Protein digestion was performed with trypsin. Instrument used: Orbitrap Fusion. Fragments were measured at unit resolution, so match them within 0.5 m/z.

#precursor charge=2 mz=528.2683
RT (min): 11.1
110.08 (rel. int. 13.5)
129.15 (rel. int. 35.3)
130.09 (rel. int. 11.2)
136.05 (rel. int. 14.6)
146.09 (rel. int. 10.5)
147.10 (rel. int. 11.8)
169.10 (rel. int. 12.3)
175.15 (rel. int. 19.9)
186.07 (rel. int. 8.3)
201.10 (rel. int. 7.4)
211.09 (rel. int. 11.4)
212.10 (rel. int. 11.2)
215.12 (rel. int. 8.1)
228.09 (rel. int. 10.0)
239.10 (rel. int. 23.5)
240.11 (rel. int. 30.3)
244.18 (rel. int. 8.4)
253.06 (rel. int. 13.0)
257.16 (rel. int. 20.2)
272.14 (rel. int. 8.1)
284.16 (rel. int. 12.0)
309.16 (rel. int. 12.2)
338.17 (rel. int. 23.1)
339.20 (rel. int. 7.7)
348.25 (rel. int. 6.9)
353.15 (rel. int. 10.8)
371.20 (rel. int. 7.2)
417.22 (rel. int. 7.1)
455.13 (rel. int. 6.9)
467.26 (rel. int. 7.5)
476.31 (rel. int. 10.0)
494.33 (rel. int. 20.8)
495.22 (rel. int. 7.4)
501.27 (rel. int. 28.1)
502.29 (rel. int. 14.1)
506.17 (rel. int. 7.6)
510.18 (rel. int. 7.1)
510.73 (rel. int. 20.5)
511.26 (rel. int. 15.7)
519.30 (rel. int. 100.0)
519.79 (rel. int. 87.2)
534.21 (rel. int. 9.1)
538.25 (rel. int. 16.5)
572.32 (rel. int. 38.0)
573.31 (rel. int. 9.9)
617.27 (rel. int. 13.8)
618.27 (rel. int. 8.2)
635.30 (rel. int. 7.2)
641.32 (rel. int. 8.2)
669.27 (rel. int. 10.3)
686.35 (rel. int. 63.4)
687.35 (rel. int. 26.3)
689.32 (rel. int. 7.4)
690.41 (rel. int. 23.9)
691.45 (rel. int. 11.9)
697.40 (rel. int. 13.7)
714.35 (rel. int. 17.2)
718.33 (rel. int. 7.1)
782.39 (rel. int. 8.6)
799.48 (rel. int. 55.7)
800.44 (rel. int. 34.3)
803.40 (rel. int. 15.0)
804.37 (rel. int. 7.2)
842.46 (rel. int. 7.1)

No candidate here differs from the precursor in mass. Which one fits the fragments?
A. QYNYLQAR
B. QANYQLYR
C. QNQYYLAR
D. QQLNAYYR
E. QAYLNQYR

Candidate D.

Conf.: 0.99
Peaks accounted for:
136.05	Y immonium
175.15	y1
239.10	b2-H2O
240.11	b2-NH3
257.16	b2
338.17	y2
353.15	b3-NH3
467.26	b4-NH3
501.27	y3
519.30	precursor-H2O²⁺
538.25	b5-NH3
572.32	y4
573.31	y4 M+1
686.35	y5
687.35	y5 M+1
690.41	a6
718.33	b6
782.39	y6-NH3
799.48	y6
800.44	y6 M+1